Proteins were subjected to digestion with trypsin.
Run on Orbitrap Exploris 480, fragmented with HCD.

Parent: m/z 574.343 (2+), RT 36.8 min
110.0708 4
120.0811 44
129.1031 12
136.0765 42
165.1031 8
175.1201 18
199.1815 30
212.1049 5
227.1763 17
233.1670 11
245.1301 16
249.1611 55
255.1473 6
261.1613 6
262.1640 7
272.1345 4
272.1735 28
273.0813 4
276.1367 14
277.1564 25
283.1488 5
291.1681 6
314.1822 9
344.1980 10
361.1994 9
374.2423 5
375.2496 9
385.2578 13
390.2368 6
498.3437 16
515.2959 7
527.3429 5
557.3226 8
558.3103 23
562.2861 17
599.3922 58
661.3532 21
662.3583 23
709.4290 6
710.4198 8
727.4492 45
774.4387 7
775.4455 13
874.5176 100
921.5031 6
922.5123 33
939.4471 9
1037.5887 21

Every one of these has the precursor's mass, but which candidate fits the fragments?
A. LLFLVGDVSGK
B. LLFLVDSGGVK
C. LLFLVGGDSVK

LLFLVGDVSGK, labeled A. Count the b and y ions that match: 8 for A, 6 for B and 6 for C.

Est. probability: 99%
Peak labels:
- 291.17: y3
- 390.24: y4
- 562.29: y6
- 661.35: y7
- 774.44: y8
- 921.50: y9
- 227.18: b2
- 374.24: b3
- 129.10: y1-H2O
- 199.18: a2
- 120.08: immonium F